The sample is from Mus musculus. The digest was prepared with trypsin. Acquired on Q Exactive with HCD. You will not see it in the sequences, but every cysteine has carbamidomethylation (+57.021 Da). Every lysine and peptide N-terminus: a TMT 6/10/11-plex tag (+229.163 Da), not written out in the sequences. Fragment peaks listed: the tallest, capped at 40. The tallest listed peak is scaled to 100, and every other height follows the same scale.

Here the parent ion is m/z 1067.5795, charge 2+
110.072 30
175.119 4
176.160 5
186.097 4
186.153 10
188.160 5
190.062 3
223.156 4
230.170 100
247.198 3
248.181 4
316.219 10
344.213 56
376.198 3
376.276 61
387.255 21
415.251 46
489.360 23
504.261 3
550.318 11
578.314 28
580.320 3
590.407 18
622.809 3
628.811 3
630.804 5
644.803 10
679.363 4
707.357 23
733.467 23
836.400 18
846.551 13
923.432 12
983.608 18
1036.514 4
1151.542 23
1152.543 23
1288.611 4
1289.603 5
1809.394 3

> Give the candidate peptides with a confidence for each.
NAYEESLDHLE[Methyl]TLK
Confidence: 90%

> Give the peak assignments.
230.170 = whole tag, 376.276 = y1+, 344.213 = b1+, 415.251 = b2+, 110.072 = immonium H, 578.314 = b3+, 489.360 = y2+, 1152.543 = b8+ M+1, 707.357 = b4+, 733.467 = y4+, 1151.542 = b8+, 387.255 = a2+, 836.400 = b5+, 590.407 = y3+, 983.608 = y6+, 846.551 = y5+, 923.432 = b6+, 550.318 = a3+, 316.219 = a1+, 644.803 = b9++, 1036.514 = b7+, 1288.611 = b9+, 679.363 = a4+

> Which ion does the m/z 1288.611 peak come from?
Ion b9+ is the peak at m/z 1288.611: the first 9 residues (NAYEESLDH), charge 1+.

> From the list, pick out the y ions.
y1, y2, y3, y4, y5 and y6.